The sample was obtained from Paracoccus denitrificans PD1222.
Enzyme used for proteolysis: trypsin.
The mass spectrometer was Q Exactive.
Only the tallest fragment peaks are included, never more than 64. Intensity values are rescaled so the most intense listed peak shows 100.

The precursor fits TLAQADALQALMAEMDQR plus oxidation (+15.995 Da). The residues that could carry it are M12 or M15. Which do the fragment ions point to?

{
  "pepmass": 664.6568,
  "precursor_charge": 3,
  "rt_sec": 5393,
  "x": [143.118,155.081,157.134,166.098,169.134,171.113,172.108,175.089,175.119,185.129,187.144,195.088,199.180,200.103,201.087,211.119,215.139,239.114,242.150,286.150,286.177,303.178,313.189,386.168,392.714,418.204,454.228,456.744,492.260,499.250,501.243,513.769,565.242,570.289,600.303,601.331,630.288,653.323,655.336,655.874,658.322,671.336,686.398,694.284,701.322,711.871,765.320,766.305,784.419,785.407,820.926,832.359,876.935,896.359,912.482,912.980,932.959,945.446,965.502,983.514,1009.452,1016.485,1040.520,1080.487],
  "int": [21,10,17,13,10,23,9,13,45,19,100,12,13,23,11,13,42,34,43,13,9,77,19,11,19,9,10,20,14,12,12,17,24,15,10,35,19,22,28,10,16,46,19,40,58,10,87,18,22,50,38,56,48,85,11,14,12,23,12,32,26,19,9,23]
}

The modified site is M15, giving TLAQADALQALMAEM[Oxidation]DQR. What is seen for y4 at 565.242, y5 at 694.284 and y6 at 765.320 fits M15 and does not fit M12.

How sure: 0.99
Assigned peaks:
int(LA-CO): 157.134
int(AQ-CO): 172.108
y1: 175.119
int(LA): 185.129
a2: 187.144
int(AQ): 200.103
int(AE): 201.087
b2: 215.139
int(LQ): 242.150
y2-NH3: 286.150
b3: 286.177
y2: 303.178
int(LAQ): 313.189
int(AQAD): 386.168
y3: 418.204
y4-CH4SO: 501.243
y4: 565.242
b6: 600.303
y5-CH4SO: 630.288
b7-H2O: 653.323
b7: 671.336
y5: 694.284
y6-CH4SO: 701.322
y6: 765.320
b8: 784.419
y7-CH4SO: 832.359
y7: 896.359
b9: 912.482
y8-CH4SO: 945.446
b10-H2O: 965.502
b10: 983.514
y8: 1009.452
y9-CH4SO: 1016.485
y9: 1080.487